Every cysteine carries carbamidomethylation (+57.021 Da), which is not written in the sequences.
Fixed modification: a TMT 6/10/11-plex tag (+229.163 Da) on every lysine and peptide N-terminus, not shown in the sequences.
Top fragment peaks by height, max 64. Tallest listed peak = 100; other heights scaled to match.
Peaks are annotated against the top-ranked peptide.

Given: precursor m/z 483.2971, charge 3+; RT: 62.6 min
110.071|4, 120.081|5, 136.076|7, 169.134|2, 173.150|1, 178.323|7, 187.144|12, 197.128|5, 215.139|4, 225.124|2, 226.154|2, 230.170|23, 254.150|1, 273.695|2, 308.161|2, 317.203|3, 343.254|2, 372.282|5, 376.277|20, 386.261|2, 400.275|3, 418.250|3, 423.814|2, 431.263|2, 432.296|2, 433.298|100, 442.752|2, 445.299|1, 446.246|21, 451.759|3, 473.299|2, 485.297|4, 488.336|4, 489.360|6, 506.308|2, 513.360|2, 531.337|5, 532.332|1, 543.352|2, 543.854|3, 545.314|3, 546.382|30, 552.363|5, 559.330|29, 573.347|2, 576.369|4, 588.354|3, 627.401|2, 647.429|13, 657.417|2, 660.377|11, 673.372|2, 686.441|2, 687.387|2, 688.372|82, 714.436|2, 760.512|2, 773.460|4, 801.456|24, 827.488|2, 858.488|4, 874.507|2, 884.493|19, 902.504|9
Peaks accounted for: y1 +K at 376.277, y2 +G at 433.298, y3 +L at 546.382, y3 2+ at 273.695, y4 +T at 647.429, y5 +L at 760.512, b1 +S at 317.203, b2 +E at 446.246, b3 +L at 559.330, b4 +E at 688.372, b5 +L at 801.456, b6 +T at 902.504, b6-H2O at 884.493, a2 at 418.250, a3 at 531.337, a4 at 660.377, a5 at 773.460, a6 at 874.507, int(LT-CO) at 187.144, int(LT-H2O) at 197.128, int(LT) at 215.139, tag ion at 230.170
Putative IDs:
  SELELTLGK	near certain
Mods: only the fixed ones; Formula: C59[13C]8H116N12[15N]2O20; Calculated mass: 1446.8699 Da; Mass error: -0.3 ppm; Share of listed intensity explained: 78%; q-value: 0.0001; Measured neutral mass: 1446.869 Da; Order taken from the database: none

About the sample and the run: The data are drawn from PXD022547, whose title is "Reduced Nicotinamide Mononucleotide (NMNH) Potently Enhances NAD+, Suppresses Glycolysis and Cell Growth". The sample under study is from Homo sapiens. Recorded for this sample: material: cultured cells. Enzymatic digestion was performed using trypsin. The spectra come from Orbitrap Fusion Lumos, and fragmentation was by HCD.